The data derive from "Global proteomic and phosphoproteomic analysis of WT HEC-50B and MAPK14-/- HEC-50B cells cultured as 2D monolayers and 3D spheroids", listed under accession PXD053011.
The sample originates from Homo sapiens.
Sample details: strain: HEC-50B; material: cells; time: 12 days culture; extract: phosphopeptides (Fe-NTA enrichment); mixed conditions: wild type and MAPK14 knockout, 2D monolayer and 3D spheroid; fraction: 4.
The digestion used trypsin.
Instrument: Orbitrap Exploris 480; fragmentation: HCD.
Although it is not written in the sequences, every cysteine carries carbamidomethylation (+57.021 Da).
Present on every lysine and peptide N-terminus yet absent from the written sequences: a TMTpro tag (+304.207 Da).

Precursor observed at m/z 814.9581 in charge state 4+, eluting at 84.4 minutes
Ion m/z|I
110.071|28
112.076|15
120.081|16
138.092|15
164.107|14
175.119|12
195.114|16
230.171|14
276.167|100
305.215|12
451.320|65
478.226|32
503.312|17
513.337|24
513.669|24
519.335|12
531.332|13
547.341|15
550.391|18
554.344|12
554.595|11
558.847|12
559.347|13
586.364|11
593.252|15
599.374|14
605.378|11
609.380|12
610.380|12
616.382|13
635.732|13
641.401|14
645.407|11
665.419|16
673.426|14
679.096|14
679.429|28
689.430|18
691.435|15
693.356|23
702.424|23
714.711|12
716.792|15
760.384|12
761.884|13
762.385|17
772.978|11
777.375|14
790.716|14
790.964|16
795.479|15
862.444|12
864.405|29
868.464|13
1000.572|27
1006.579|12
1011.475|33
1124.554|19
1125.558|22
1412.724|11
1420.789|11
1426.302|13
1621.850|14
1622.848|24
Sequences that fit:
1. LEGKKS(+79.97)PLSSILFSALDSDTR, fairly high, 90%
Mods: phosphorylation on S6 | Molecular formula: C123[13C]21H242N29[15N]6O46P | Intensity explained: 30% | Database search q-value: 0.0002 | Source protein: KAT8 regulatory NSL complex subunit 1 (KANSL1, Q7Z3B3) | Location: 263-283 | Species: Homo sapiens | Observed mass: 3255.803 Da
Annotation: 120.081 is Imm-F; 175.119 is y(1); 276.167 is y(2); 305.215 is intact tag; 478.226 is y(4); 547.341 is b(2); 593.252 is y(5); 777.375 is y(7); 864.405 is y(8); 1011.475 is y(9); 1124.554 is y(10); 1125.558 is y(10) M+1; 1621.850 is y(15); 1622.848 is y(15) M+1